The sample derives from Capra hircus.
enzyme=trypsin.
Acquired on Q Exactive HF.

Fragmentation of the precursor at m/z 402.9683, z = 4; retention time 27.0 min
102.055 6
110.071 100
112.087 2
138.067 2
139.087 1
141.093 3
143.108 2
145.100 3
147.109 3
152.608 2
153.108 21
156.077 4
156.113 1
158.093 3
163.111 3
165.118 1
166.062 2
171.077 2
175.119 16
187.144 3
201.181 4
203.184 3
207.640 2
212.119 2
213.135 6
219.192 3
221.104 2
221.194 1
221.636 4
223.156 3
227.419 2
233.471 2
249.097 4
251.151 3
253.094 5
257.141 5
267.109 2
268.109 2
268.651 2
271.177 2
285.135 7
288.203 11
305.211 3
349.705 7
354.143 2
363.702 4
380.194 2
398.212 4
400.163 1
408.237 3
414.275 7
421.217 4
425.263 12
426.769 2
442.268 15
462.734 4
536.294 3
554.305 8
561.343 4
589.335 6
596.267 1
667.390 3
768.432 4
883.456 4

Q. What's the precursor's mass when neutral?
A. Multiplying (m/z − 1.00728) by 4 gives a neutral mass of 1607.844 Da.

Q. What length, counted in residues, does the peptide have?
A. Residues: 10.

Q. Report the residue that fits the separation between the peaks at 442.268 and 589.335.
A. They sit 147.067 apart, and that matches phenylalanine (F) (residue mass 147.068).

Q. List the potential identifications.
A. (+304.21)-HFHN(+0.98)TLEHLR, very high, 99%

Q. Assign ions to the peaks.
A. 175.119 -> y1, 288.203 -> y2, 425.263 -> y3, 213.135 -> y3 2+, 554.305 -> y4, 667.390 -> y5, 768.432 -> y6, 883.456 -> y7, 442.268 -> b1, 221.636 -> b1 2+, 589.335 -> b2, 363.702 -> b3 2+, 421.217 -> b4 2+, 158.093 -> y1-NH3, 271.177 -> y2-NH3, 408.237 -> y3-NH3, 536.294 -> y4-H2O, 268.651 -> y4-H2O 2+, 462.734 -> b5-H2O 2+, 414.275 -> a1, 561.343 -> a2, 223.156 -> internal HL-CO, 249.097 -> internal EH-H2O, 251.151 -> internal HL, 253.094 -> internal HN(+0.98), 257.141 -> internal FH-CO, 267.109 -> internal EH, 285.135 -> internal FH, 354.143 -> internal HN(+0.98)T, 380.194 -> internal LEH, 400.163 -> internal FHN(+0.98), 102.055 -> Imm-E, 110.071 -> Imm-H, 112.087 -> Imm-R-NH3, 305.211 -> intact tag

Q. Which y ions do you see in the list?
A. y1, y2, y3, y4, y5, y6 and y7.

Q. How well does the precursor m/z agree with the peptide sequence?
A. theoretical_mz=402.9692; error=-2.1 ppm.